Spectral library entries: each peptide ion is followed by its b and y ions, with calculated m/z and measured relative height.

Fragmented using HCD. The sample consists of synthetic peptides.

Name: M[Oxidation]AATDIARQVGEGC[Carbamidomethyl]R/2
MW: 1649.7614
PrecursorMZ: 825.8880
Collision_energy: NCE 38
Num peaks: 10
175.12 37 y1
219.08 13 b2
392.17 39 y3
573.30 100 y10²⁺
578.24 16 y5
630.81 6 y11²⁺
677.30 16 y6
716.85 6 y13²⁺
752.37 33 y14²⁺
805.36 18 y7

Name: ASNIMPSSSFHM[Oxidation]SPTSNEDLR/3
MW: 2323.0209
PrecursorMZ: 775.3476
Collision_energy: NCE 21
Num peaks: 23
159.08 1 b2
175.12 1 y1
273.12 12 b3
288.20 4 y2
386.20 23 b4
517.24 16 b5
580.26 1 b11²⁺
614.30 1 b6
697.30 1 b13²⁺
725.33 1 y12²⁺
768.84 1 y13²⁺
812.36 1 y14²⁺
855.87 2 y15²⁺
896.89 1 b17²⁺
904.40 100 y16²⁺
931.45 2 y8
961.41 1 b18²⁺
969.92 48 y17²⁺
1018.48 1 y9
1018.92 1 b19²⁺
1026.46 7 y18²⁺
1083.48 3 y19²⁺
1165.52 1 y10

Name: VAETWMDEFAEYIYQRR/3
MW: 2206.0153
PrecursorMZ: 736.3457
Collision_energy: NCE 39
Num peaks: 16
171.11 99 b2
175.12 73 y1
300.16 13 b3
449.75 15 y6²⁺
549.79 10 y8²⁺
623.32 44 y9²⁺
687.84 100 y10²⁺
735.43 8 y5
745.36 34 y11²⁺
810.88 65 y12²⁺
898.49 24 y6
903.92 42 y13²⁺
954.44 24 y14²⁺
1018.96 22 y15²⁺
1054.48 16 y16²⁺
1245.64 10 y9

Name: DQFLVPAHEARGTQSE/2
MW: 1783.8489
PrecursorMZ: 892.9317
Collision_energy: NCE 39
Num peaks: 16
148.06 2 y1
235.09 1 y2
244.09 100 b2
391.16 45 b3
504.25 3 b4
507.73 5 y9²⁺
543.25 1 y10²⁺
591.78 1 y11²⁺
677.32 2 y6
748.36 11 y7
877.40 6 y8
1014.46 4 y9
1085.50 3 y10
1182.55 37 y11
1281.62 4 y12
1394.70 1 y13

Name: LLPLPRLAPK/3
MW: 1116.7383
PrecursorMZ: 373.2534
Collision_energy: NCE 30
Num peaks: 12
147.11 4 y1
227.18 10 b2
244.17 15 y2
315.20 1 y3
341.22 18 y6²⁺
397.77 6 y7²⁺
428.29 1 y4
446.29 33 y8²⁺
502.83 1 y9²⁺
584.39 1 y5
681.44 100 y6
794.52 10 y7